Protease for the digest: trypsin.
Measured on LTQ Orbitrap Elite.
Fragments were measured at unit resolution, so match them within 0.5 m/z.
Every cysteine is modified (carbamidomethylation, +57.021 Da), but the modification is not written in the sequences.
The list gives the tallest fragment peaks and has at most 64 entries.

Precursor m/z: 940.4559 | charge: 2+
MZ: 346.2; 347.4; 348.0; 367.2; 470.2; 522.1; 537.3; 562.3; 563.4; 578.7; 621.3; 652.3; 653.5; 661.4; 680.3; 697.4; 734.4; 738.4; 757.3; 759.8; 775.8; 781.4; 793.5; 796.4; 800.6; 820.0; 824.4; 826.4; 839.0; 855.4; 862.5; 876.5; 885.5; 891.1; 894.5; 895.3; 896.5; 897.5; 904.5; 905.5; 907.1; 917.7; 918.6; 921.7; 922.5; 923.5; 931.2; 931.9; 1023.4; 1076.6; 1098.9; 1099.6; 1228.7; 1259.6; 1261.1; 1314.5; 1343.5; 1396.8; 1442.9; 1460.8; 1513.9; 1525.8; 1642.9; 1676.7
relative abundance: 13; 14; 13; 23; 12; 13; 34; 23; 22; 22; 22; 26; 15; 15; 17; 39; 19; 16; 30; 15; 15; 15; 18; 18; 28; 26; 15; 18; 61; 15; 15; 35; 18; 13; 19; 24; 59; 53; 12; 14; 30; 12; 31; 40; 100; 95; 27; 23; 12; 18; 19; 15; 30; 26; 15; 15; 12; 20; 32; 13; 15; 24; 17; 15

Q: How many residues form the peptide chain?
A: Peptide length = 16 residues.

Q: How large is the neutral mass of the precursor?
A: 1878.897 Da, the result of (m/z minus 1.00728) times 2.

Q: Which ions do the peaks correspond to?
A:
m/z 367.2: y3 +YGK
m/z 537.3: y5 +VA
m/z 652.3: y6 +D
m/z 895.3: y8 +QD
m/z 522.1: y9++ +F
m/z 1099.6: y10 +G
m/z 1259.6: y11 +C
m/z 1396.8: y12 +H
m/z 1525.8: y13 +E
m/z 820.0: y14++ +I
m/z 876.5: y15++ +L
m/z 621.3: b5
m/z 781.4: b6 +C
m/z 1228.7: b10
m/z 1343.5: b11 +D
m/z 1442.9: b12 +V
m/z 1513.9: b13 +A
m/z 757.3: b13++
m/z 1676.7: b14 +Y
m/z 839.0: b14++

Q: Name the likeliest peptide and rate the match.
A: KLIEHCGFQDDVAYGK
Match probability: 99%

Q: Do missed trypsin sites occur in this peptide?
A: Yes; the enzyme missed 1, after K1.